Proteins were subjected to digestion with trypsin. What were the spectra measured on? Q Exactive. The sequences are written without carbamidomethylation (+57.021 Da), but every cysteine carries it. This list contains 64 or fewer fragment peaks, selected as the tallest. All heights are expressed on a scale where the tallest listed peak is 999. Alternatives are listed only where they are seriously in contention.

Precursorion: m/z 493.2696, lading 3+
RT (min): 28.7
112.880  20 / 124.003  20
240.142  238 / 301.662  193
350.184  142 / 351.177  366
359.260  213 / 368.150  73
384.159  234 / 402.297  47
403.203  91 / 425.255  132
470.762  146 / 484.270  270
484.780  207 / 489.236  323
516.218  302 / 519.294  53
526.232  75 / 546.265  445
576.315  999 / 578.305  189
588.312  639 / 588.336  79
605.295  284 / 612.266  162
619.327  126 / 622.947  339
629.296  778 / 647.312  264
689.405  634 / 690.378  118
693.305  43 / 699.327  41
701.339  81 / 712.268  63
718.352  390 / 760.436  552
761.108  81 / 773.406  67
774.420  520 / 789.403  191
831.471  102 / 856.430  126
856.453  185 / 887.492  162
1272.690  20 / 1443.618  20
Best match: RSTSGGTAALGCLVK (0.99)
Molecular formula: C60H108N20O21S
Precursor error: +10.2 ppm
Explained intensity: 44%
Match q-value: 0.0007
Assignments:
y5 576.315
b7-H2O 629.296
y6 689.405
y7 760.436
b6 546.265
b8 718.352
b5 489.236
b7 647.312
y3 359.260
y8 831.471
y4 519.294